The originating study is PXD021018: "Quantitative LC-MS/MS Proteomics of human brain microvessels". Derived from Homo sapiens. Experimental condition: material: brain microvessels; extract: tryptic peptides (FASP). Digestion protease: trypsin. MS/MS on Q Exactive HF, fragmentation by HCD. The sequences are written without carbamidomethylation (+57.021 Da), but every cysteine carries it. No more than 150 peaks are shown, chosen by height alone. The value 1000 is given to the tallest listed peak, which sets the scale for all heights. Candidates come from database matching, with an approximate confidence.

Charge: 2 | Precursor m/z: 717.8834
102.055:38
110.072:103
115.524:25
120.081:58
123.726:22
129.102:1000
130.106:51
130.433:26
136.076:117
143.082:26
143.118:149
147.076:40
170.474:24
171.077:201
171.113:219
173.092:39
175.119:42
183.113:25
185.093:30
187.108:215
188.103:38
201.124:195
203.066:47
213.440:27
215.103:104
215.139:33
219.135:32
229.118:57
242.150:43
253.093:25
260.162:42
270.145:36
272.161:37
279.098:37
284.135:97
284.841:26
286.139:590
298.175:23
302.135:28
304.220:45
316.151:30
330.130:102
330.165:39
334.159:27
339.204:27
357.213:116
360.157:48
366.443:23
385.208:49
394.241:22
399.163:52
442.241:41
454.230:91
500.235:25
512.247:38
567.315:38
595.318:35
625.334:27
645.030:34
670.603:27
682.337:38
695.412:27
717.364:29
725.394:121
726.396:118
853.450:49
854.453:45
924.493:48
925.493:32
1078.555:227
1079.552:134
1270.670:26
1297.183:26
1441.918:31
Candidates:
1. DLKPENLLIDHQ - 99%
Modified residues: none; Elemental formula: C63H103N17O21; Monoisotopic mass: 1433.7514 Da; Precursor mass error: +0.6 ppm; Intensity explained: 21%; Backbone bonds with an ion: 7 of 11; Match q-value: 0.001; Stretches of unproven order: D1-L2, P4-L7
Annotation: y1 147.076; y2 284.135; y3 399.163; y4 512.247; y5 625.334; y9 1078.555; b2 229.118; b3 357.213; y10-NH3^2 595.318; b3-H2O 339.204; b10-H2O^2 567.315; b11-H2O 1270.670; a2 201.124; immonium E 102.055; immonium H 110.072; y9 iso1 1079.552